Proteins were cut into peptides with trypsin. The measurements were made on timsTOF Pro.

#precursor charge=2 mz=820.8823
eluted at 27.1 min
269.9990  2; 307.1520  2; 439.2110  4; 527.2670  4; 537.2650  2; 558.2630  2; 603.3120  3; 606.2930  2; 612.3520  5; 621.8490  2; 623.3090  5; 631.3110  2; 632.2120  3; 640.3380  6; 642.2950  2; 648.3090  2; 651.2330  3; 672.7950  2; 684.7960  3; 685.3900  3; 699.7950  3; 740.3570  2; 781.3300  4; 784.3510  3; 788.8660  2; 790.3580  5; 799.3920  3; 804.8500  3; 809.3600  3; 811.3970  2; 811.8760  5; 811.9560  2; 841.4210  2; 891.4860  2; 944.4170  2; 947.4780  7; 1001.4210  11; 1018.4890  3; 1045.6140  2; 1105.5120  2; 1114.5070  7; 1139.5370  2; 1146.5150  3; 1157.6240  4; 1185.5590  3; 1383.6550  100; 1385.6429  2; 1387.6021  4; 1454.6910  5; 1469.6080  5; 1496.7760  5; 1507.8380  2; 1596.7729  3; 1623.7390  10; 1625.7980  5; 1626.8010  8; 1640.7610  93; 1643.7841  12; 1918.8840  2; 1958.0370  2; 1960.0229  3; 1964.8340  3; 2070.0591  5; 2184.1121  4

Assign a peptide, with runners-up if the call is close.
WAPTAIGYSAQGMC[Carbamidomethyl]K (99%)

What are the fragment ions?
[(527.27, "b5+"), (612.35, "a6+"), (640.34, "b6+"), (781.33, "y7+"), (811.88, "parent-H2O++"), (944.42, "y8+"), (947.48, "b9+"), (1001.42, "y9+"), (1018.49, "b10+"), (1114.51, "y10+"), (1185.56, "y11+"), (1383.66, "y13+"), (1454.69, "y14+"), (1640.76, "parent+")]

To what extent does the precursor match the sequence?
The error is +0.8 ppm, given a calculated m/z of 820.8816.

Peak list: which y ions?
y7, y8, y9, y10, y11, y13 and y14.

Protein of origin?
Phosphate carrier protein (AM587_10009230, W2LSR8), residues 109 to 123; the same sequence is also encoded elsewhere (other genes: 1).